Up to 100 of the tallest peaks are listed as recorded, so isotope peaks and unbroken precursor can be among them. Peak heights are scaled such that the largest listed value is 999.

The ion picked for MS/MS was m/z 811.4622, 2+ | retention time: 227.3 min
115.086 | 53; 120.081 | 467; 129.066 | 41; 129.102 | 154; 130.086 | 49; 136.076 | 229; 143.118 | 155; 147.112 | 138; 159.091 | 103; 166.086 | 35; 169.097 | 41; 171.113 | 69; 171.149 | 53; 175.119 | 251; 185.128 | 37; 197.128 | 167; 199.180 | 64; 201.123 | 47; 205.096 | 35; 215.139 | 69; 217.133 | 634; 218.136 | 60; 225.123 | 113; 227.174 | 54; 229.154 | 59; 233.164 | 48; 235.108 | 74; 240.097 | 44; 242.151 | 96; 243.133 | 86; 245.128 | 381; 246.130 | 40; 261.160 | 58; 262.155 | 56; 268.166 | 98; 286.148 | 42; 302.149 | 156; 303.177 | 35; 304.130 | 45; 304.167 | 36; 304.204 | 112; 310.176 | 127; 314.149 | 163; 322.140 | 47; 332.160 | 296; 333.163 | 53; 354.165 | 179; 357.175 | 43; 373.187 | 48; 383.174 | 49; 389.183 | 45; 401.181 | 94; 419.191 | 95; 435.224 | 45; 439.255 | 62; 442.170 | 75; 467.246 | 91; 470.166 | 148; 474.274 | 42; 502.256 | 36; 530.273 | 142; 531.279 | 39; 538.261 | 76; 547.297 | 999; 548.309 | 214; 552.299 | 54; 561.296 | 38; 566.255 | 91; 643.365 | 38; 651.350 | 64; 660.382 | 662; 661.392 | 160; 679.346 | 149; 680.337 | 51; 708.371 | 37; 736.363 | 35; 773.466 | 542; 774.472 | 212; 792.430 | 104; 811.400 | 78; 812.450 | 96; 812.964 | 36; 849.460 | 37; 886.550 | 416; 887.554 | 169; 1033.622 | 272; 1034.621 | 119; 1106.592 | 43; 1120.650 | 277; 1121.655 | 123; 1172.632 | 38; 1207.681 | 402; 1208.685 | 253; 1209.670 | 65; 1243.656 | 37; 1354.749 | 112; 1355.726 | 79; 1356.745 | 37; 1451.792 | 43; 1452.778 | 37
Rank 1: GLPFSSFLILPFQR (0.99)
Formula: C80H120N18O18 | Monoisotopic mass: 1620.9028 Da | Mass error: +4.3 ppm | Share of listed intensity explained: 65% | Backbone bonds with an ion: 11 of 13 | Measured neutral mass: 1620.910 Da | Order taken from the database: G1-L2, P11-F12
Assignments: 120.081: Imm-F; 143.118: a2; 171.113: b2; 175.119: y1; 199.180: LI-CO internal; 217.133: PF-CO internal; 218.136: PF-CO internal iso1; 227.174: LI internal; 233.164: FL-CO internal; 235.108: FS internal; 245.128: PF internal; 246.130: PF internal iso1; 261.160: FL internal; 268.166: b3; 286.148: y2-NH3; 303.177: y2; 304.130: FSS-H2O internal; 314.149: PFS-H2O internal; 322.140: FSS internal; 332.160: PFS internal; 333.163: PFS internal iso1; 373.187: PFQ internal; 419.191: PFSS internal; 435.224: SSFL internal; 530.273: y4-NH3; 531.279: y4-NH3 iso1; 547.297: y4; 660.382: y5; 679.346: PFSSFL internal; 708.371: a7; 736.363: b7; 773.466: y6; 774.472: y6 iso1; 886.550: y7; 887.554: y7 iso1; 1033.622: y8; 1034.621: y8 iso1; 1120.650: y9; 1121.655: y9 iso1; 1207.681: y10; 1208.685: y10 iso1; 1354.749: y11; 1451.792: y12

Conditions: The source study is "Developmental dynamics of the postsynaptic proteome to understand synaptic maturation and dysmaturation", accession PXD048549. Species in the dataset: Callithrix jacchus and Mus musculus. The sample: health: normal; time: adult; extract: postsynaptic density fraction. Proteins were subjected to digestion with trypsin. Precursors were fragmented using HCD; instrument: Q Exactive HF-X.